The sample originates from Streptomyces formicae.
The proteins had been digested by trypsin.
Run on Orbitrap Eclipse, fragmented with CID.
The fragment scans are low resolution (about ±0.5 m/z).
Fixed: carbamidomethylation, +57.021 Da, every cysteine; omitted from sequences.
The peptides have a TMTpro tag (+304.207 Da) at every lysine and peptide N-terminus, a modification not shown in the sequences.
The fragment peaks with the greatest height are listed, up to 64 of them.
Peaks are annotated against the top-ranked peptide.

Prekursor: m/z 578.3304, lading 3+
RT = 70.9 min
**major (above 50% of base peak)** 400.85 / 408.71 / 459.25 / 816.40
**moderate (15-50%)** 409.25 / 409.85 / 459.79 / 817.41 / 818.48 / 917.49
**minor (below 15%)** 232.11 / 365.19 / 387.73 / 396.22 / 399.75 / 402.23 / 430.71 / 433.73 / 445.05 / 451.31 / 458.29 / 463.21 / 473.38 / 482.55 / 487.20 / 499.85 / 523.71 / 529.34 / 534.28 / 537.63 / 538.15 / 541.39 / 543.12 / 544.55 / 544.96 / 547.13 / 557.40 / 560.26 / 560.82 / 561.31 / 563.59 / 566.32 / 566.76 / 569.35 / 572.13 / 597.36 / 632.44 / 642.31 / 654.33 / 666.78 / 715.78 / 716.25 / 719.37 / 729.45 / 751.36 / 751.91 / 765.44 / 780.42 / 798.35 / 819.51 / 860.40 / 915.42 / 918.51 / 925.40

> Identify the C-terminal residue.
Arginine, R.

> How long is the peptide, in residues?
Peptide length = 14 residues.

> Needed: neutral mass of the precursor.
M = (m/z − 1.00728) × 3 = 1731.969 Da.

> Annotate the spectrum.
mz,ion
232.11,y2
402.23,y4
719.37,y7
816.40,y8
408.71,y8++
915.42,y9
458.29,y9++
818.48,b5
917.49,b6
459.25,b6++
529.34,b2-H2O
729.45,b4-H2O
817.41,y8 iso1
819.51,b5 iso1
918.51,b6 iso1

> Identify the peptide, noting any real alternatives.
IELSAVPSTEVAGR, probability 99%